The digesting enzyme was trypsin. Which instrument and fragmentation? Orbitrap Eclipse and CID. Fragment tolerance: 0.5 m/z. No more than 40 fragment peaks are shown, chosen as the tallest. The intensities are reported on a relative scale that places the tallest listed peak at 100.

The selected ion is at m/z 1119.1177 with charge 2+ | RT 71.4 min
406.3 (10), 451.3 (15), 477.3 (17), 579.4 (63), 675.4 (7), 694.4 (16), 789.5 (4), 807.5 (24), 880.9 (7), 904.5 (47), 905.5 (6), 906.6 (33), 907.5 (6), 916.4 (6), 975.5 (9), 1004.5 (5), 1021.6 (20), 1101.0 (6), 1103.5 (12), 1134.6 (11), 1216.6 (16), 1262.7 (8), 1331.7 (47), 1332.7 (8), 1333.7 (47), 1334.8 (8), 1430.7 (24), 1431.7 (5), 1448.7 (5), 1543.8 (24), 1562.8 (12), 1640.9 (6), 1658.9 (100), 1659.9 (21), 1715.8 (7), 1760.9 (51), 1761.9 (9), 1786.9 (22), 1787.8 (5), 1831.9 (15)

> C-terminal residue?
That is lysine (K).

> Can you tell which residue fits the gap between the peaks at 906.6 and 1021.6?
The observed gap, 115.0, agrees with the residue mass of aspartate (D), 115.0.

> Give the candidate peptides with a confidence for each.
* [TMTpro]-TAPTGGDAQLDVLDGAK[TMTpro]	confident

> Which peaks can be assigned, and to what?
406.3: b1, 451.3: y1, 477.3: b2, 579.4: y3, 675.4: b4, 694.4: y4, 807.5: y5, 880.9: y15++, 904.5: b7, 905.5: b7 isotope, 906.6: y6, 907.5: y6 isotope, 916.4: y16++, 975.5: b8, 1004.5: y7-NH3, 1021.6: y7, 1103.5: b9, 1134.6: y8, 1216.6: b10, 1262.7: y9, 1331.7: b11, 1332.7: b11 isotope, 1333.7: y10, 1334.8: y10 isotope, 1430.7: b12, 1448.7: y11, 1543.8: b13, 1562.8: y13, 1640.9: b14-H2O, 1658.9: b14, 1659.9: b14 isotope, 1715.8: b15, 1760.9: y15, 1761.9: y15 isotope, 1786.9: b16, 1787.8: b16 isotope, 1831.9: y16

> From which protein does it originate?
Cystathionine gamma-lyase (KY5_4018, A0A291QC05), residues 127 to 143.

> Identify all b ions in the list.
b1, b2, b4, b7, b8, b9, b10, b11, b12, b13, b14, b15 and b16.